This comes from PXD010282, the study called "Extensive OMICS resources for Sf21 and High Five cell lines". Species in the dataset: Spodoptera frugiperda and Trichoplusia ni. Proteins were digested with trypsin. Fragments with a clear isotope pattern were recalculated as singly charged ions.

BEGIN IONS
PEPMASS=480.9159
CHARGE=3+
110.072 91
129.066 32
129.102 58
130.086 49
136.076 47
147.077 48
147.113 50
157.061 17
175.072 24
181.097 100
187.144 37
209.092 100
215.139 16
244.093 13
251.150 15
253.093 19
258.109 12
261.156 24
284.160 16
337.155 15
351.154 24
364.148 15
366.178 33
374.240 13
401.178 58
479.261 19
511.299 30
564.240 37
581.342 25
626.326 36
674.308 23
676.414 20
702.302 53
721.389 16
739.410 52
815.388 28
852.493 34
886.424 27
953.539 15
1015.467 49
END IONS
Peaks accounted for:
mz,ion
147.113,y1
261.156,y2
374.240,y3
511.299,y4
626.326,y5
739.410,y6
852.493,y7
953.539,y8
129.102,y1-H2O
130.086,y1-NH3
209.092,b2-H2O
366.178,internal IDH
479.261,internal LIDH
110.072,imm. H
Likeliest peptide: EPSSSTLIDHLNK, 99%
Chemical formula: C61H101N17O23 | Error: +0.2 ppm | Matched intensity: 43% | Cleavages seen: 8 of 12 | Precursor neutral mass: 1439.726 Da